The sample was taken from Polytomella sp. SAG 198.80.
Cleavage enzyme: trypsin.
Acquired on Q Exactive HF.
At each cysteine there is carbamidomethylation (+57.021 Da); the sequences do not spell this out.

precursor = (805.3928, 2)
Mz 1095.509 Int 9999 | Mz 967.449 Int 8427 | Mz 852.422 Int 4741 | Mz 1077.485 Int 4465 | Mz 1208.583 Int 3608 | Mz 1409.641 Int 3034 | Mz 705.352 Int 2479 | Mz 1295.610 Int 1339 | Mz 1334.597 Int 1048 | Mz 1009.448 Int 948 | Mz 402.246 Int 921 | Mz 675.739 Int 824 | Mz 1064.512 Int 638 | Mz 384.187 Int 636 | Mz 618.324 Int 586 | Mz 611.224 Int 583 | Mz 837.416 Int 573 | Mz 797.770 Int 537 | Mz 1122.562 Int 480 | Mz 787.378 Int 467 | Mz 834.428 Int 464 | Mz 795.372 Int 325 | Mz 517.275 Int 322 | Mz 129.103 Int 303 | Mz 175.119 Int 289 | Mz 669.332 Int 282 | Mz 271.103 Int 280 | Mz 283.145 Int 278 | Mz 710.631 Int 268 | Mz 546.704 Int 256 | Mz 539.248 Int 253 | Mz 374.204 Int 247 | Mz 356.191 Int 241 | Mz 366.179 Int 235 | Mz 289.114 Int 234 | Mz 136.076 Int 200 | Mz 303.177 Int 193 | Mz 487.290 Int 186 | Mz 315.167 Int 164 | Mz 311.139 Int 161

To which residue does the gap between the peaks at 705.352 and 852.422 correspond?
It works out to 147.070, which fits phenylalanine (F) (residue mass 147.068).

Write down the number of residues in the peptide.
15 residues in total.

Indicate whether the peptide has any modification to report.
No, nothing to report.

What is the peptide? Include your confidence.
LSGGSIQDFSTDVQR (confident, 99%)

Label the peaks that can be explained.
175.119 y1, 289.114 int. SGGS, 303.177 y2, 315.167 b4, 384.187 b5-H2O, 402.246 y3, 517.275 y4, 539.248 y9-H2O²⁺, 618.324 y5, 705.352 y6, 852.422 y7, 967.449 y8, 1095.509 y9, 1208.583 y10